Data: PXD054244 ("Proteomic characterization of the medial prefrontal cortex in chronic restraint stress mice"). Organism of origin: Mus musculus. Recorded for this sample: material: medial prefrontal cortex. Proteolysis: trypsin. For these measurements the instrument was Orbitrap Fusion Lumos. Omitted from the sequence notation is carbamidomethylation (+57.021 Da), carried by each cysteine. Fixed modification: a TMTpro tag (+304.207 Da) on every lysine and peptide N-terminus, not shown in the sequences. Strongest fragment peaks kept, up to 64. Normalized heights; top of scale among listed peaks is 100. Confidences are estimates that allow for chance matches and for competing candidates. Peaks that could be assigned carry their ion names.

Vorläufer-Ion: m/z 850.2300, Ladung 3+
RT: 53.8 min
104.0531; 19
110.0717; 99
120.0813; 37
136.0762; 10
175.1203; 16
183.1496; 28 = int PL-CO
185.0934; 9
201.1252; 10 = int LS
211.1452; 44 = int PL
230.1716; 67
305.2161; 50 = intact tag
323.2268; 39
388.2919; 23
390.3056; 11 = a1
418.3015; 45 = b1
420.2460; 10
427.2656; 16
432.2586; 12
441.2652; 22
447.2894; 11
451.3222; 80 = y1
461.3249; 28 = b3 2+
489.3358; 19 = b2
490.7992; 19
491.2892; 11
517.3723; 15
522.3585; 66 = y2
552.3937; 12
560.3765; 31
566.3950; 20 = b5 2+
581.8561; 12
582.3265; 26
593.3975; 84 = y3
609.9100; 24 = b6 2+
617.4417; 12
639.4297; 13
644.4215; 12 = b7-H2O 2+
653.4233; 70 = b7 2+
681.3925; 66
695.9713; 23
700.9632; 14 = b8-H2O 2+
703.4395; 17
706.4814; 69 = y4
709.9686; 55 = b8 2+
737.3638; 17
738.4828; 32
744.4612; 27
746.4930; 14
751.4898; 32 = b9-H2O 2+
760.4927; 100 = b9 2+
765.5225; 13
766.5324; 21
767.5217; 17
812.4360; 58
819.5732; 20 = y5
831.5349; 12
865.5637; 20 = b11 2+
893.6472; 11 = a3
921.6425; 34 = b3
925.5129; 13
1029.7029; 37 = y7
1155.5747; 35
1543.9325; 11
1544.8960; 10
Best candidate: LAKPLSSLTPLILAAK
Probability: 50%
Lower-ranked matches: LAKPLSSLTPLIIAAK (50%)